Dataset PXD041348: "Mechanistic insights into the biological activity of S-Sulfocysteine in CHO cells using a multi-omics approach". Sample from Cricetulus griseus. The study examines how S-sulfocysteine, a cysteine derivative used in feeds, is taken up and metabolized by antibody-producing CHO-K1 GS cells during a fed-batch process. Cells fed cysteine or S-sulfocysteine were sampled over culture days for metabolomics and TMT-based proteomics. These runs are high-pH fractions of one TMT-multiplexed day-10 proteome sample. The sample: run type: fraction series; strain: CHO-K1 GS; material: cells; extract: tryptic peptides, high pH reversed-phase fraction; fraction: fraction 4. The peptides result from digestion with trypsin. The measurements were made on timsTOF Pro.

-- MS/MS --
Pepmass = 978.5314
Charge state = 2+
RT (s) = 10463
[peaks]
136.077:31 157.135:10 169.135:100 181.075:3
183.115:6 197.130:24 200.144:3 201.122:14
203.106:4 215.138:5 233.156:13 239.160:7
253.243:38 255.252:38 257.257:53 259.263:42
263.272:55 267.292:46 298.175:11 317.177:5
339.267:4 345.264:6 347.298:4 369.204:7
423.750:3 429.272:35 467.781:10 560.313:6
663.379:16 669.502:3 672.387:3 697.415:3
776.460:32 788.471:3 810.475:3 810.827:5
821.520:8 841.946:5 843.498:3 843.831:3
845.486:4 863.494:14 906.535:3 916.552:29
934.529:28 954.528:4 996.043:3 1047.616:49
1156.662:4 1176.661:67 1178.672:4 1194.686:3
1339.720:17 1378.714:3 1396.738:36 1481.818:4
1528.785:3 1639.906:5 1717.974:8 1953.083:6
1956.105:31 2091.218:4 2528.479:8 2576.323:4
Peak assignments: 429.272 -> y4+; 560.313 -> y5+; 663.379 -> b3+; 776.460 -> b4+; 863.494 -> b5+; 934.529 -> b6+; 1047.616 -> b7+; 1176.661 -> b8+; 1339.720 -> b9+; 1396.738 -> b10+; 215.138 -> y2-H2O+; 845.486 -> b5-H2O+; 1378.714 -> b10-H2O+; 906.535 -> a6+; 298.175 -> internal PVT; 136.077 -> imm. Y
Possible peptides:
1) (tmtpro)-WTAISALEYGMPVTL, 0.99
Modifications: a TMTpro tag on the N-terminus
Elemental formula: C85[13C]7H143N17[15N]2O25S
Theoretical neutral mass: 1955.0399 Da
Explained intensity: 35%
Cleavages seen: 9 of 14
Precursor neutral mass: 1955.048 Da
Peptide ends: one end was not made by the enzyme
Order taken from the database: W1-A3, P12-L15